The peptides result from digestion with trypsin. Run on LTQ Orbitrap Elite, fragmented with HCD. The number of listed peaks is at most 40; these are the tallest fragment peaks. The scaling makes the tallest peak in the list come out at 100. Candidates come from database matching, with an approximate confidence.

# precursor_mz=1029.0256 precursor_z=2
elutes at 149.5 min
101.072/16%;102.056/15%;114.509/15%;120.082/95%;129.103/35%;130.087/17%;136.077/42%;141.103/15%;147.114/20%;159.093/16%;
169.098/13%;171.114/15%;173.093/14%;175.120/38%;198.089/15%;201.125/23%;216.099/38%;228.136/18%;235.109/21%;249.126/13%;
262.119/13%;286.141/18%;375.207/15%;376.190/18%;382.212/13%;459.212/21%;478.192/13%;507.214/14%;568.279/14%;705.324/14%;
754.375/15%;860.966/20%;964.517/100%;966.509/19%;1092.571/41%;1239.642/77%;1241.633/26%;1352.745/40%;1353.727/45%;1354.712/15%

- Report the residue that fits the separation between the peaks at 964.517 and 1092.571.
  The difference is 128.054, which corresponds to glutamine (Q), residue mass 128.059.

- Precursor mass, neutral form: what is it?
  From (m/z − 1.00728) × 2 we get 2056.037 Da.

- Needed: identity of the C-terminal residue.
  The residue is arginine (R).

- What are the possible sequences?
  NTDFNLLFQPISVTYER, probability 99%

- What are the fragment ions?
  175.120 y1; 568.279 y4; 754.375 y6; 964.517 y8; 1092.571 y9; 1239.642 y10; 1352.745 y11; 216.099 b2; 478.192 b4; 705.324 b6; 198.089 b2-H2O; 201.125 internal IS; 228.136 internal NL; 262.119 internal FN; 375.207 internal FNL; 101.072 immonium Q; 102.056 immonium E; 120.082 immonium F; 136.077 immonium Y

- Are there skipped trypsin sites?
  No, none.

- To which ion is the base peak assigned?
  That peak, m/z 964.517, is y8: the last 8 residues (PISVTYER), charge 1+.

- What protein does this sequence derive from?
  Phospholipid/glycerol acyltransferase domain-containing protein (CAALFM_C209070CA, A0A1D8PIC6), residues 319 to 335.